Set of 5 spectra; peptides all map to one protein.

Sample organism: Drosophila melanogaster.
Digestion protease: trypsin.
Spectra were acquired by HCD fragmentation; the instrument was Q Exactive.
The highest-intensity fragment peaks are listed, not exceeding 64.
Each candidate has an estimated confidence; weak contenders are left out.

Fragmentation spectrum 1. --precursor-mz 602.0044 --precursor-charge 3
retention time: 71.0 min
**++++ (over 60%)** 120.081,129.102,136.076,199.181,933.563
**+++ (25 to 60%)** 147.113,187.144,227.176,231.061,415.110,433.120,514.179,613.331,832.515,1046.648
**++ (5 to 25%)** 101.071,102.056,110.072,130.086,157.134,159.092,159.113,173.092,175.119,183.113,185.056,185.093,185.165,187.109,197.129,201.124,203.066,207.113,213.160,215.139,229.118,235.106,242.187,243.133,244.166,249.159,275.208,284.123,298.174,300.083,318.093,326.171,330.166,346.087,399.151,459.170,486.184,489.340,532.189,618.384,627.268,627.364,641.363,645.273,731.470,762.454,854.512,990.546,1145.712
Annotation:
| m/z | ion |
|---|---|
| 147.113 | y1 +K |
| 275.208 | y2 +K |
| 489.340 | y4 +TL |
| 618.384 | y5 +E |
| 731.470 | y6 +L |
| 832.515 | y7 +T |
| 933.563 | y8 +T |
| 1046.648 | y9 +I |
| 1145.712 | y10 +V |
| 227.176 | b2 +IL |
| 129.102 | y1-H2O |
| 130.086 | y1-NH3 |
| 199.181 | a2 |
| 300.083 | int DDS-H2O |
| 318.093 | int DDS |
| 346.087 | int DDD |
| 433.120 | int DDDS |
| 459.170 | int LDDD |
| 102.056 | imm E |
Assignment: ILDDDSVITTLETLKK
Match probability: 0.99
Also possible: none found

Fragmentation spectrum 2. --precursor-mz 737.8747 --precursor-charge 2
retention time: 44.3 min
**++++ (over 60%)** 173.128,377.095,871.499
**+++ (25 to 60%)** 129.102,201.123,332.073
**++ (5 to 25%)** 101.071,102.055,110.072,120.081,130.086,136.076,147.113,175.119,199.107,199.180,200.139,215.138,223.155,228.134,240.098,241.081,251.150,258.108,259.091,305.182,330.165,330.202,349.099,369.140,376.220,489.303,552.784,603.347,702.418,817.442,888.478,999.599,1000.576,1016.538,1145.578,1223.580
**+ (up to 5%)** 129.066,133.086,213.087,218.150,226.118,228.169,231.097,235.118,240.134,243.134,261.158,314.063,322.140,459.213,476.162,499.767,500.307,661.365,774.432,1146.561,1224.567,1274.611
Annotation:
| m/z | ion |
|---|---|
| 147.113 | y1 +K |
| 218.150 | y2 +A |
| 305.182 | y3 +S |
| 376.220 | y4 +A |
| 489.303 | y5 +L |
| 603.347 | y6 +N |
| 702.418 | y7 +V |
| 817.442 | y8 +D |
| 888.478 | y9 +A |
| 1016.538 | y10 +Q |
| 1145.578 | y11 +E |
| 1274.611 | y12 +E |
| 201.123 | b2 +SL |
| 330.165 | b3 +E |
| 459.213 | b4 +E |
| 129.102 | y1-H2O |
| 130.086 | y1-NH3 |
| 200.139 | y2-H2O |
| 499.767 | y10-H2O++ |
| 173.128 | a2 |
| 101.071 | imm Q |
| 102.055 | imm E |
Assignment: SLEEQADVNLASAK
Match probability: 0.99
Also possible: none found

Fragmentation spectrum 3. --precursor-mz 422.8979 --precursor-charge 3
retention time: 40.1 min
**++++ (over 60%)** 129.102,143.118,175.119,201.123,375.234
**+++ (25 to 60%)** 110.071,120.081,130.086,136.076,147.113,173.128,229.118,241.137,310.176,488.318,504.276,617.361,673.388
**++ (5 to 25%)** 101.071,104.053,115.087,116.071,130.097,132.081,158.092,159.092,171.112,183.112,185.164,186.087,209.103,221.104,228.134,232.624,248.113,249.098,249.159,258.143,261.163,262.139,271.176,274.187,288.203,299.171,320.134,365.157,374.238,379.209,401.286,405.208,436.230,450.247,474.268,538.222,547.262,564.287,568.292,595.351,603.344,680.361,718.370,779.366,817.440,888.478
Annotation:
| m/z | ion |
|---|---|
| 175.119 | y1 +R |
| 288.203 | y2 +L |
| 375.234 | y3 +S |
| 488.318 | y4 +L |
| 603.344 | y5 +D |
| 718.370 | y6 +D |
| 817.440 | y7 +V |
| 888.478 | y8 +A |
| 379.209 | b3 +IQH |
| 450.247 | b4 +A |
| 779.366 | b7 +VDD |
| 158.092 | y1-NH3 |
| 271.176 | y2-NH3 |
| 436.230 | y8-NH3++ |
| 568.292 | y10-H2O++ |
| 101.071 | imm Q |
| 110.071 | imm H |
Assignment: IQHAVDDLSLR
Match probability: 0.99
Also possible: none found

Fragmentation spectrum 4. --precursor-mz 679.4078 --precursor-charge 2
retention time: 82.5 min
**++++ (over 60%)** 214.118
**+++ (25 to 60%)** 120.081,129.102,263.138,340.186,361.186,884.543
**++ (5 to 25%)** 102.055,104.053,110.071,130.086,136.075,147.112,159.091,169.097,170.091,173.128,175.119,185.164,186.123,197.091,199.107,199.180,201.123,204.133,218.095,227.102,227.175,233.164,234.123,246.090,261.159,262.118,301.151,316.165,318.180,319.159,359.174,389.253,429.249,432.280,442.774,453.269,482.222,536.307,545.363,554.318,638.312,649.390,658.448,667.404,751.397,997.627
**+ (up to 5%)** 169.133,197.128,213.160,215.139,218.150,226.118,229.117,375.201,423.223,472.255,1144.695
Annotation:
| m/z | ion |
|---|---|
| 147.112 | y1 +K |
| 218.150 | y2 +A |
| 432.280 | y4 +TL |
| 545.363 | y5 +I |
| 658.448 | y6 +I |
| 884.543 | y8 +PE |
| 442.774 | y8++ |
| 997.627 | y9 +L |
| 1144.695 | y10 +F |
| 214.118 | b2 +VN |
| 361.186 | b3 +F |
| 129.102 | y1-H2O |
| 130.086 | y1-NH3 |
| 201.123 | y2-NH3 |
| 197.091 | b2-NH3 |
| 186.123 | a2 |
| 197.128 | int IT-H2O |
| 199.107 | int PE-CO |
| 199.180 | int II-CO |
| 215.139 | int IT |
| 227.102 | int PE |
| 227.175 | int II |
| 233.164 | int FL-CO |
| 234.123 | int NF-CO |
| 261.159 | int FL |
| 262.118 | int NF |
| 340.186 | int LPE |
| 375.201 | int NFL |
| 453.269 | int LPEI |
| 472.255 | int NFLP |
| 554.318 | int PEIIT |
| 667.404 | int PEIITL |
| 102.055 | imm E |
| 120.081 | imm F |
Assignment: VNFLPEIITLAK
Match probability: 0.99
Also possible: none found

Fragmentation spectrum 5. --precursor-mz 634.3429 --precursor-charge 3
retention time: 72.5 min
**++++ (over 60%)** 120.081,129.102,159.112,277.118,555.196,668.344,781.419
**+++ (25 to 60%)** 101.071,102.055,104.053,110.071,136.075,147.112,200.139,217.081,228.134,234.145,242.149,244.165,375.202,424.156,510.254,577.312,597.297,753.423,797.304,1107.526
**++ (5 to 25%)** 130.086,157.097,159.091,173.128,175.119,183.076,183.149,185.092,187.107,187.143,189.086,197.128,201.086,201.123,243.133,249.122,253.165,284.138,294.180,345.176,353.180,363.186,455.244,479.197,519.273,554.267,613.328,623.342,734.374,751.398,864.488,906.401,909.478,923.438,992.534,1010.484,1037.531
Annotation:
| m/z | ion |
|---|---|
| 147.112 | y1 +K |
| 234.145 | y2 +S |
| 363.186 | y3 +E |
| 510.254 | y4 +F |
| 623.342 | y5 +I |
| 751.398 | y6 +Q |
| 864.488 | y7 +L |
| 992.534 | y8 +Q |
| 597.297 | b5 |
| 668.344 | b6 +A |
| 781.419 | b7 +L |
| 909.478 | b8 +Q |
| 455.244 | b8++ |
| 1037.531 | b9 +Q |
| 519.273 | b9++ |
| 129.102 | y1-H2O |
| 130.086 | y1-NH3 |
| 345.176 | y3-H2O |
| 734.374 | y6-NH3 |
| 253.165 | b2-NH3 |
| 175.119 | b3-H2O++ |
| 753.423 | a7 |
| 101.071 | imm Q |
| 102.055 | imm E |
| 120.081 | imm F |
Assignment: IRPDDALQQLQIFESK
Match probability: 0.99
Also possible: none found

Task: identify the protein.
Dynein heavy chain, cytoplasmic (Dhc64C, P37276).